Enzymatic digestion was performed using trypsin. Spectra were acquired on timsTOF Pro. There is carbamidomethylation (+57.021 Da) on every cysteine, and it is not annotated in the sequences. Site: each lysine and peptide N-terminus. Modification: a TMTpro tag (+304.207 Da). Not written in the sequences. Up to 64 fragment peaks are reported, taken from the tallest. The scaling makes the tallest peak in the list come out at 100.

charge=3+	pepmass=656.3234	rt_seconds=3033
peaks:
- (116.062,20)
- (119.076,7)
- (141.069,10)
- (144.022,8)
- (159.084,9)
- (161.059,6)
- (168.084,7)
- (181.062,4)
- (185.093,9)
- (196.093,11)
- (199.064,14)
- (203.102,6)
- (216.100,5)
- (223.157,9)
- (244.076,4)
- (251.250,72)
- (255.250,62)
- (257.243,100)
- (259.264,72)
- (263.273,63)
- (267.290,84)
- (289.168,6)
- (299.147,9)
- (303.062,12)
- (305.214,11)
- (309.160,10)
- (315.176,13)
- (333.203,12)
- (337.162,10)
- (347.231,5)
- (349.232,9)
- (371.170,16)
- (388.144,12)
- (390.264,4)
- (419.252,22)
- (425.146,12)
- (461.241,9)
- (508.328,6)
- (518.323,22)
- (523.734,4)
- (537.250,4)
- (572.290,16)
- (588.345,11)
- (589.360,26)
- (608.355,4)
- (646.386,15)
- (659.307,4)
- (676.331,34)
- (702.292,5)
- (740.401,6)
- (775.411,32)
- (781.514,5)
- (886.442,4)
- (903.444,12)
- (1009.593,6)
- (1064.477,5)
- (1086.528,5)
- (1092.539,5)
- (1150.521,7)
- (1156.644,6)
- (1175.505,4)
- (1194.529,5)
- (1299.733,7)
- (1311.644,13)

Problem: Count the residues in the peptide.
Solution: The peptide has 15 residues.

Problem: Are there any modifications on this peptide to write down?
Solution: Modifications to report: none.

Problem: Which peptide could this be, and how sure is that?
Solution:
  NVAGQECEVSQGQTR: 99%

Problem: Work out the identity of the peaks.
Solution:
676.331  y(6)
775.411  y(7)
589.360  b(3)
419.252  b(1)
518.323  b(2)
572.290  y(5)-NH3
646.386  b(4)
305.214  whole tag
461.241  y(4)
1064.477  y(9)
886.442  b(6)-NH3
523.734  y(9)-H2O++
1175.505  y(10)-H2O
659.307  y(6)-NH3

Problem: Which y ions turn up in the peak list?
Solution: y4, y6, y7 and y9.

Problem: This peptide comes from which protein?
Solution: Protein SHQ1 homolog (Shq1, G3GS48), residues 510 to 524.

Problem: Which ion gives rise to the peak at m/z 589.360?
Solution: m/z 589.360 is assigned as b(3), that is, the first 3 residues (NVA), charge 1+.